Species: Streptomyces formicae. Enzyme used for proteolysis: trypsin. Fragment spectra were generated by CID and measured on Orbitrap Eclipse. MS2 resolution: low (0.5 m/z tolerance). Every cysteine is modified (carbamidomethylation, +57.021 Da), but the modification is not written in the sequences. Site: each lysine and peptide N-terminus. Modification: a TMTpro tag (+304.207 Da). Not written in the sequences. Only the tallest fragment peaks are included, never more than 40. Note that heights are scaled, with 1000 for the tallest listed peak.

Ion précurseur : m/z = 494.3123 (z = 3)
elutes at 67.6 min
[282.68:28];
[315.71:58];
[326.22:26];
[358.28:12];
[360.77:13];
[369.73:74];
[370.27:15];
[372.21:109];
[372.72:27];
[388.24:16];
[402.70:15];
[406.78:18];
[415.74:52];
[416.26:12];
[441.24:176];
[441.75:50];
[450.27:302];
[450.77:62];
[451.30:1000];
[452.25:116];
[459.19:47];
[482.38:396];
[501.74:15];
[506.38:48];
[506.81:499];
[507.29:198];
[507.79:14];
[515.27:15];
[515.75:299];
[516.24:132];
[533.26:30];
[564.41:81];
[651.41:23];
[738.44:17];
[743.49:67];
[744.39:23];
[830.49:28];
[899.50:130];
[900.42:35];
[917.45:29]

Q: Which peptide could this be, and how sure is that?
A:
  EVPISSIK	99%

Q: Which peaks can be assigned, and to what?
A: 282.68 = y2(2+) | 326.22 = y3(2+) | 369.73 = y4(2+) | 372.21 = b4(2+) | 415.74 = b5(2+) | 450.27 = b6-H2O(2+) | 451.30 = y1 | 452.25 = y1 iso1 | 459.19 = b6(2+) | 506.81 = b7-H2O(2+) | 515.75 = b7(2+) | 533.26 = b2 | 564.41 = y2 | 651.41 = y3 | 738.44 = y4 | 743.49 = b4 | 744.39 = b4 iso1 | 830.49 = b5 | 899.50 = b6-H2O | 900.42 = b6-H2O iso1 | 917.45 = b6

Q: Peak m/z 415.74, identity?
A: The m/z 415.74 peak is b5(2+), meaning the first 5 residues (EVPIS), charge 2+.

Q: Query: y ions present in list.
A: y1, y2, y3 and y4.

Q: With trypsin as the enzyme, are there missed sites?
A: Count: 0.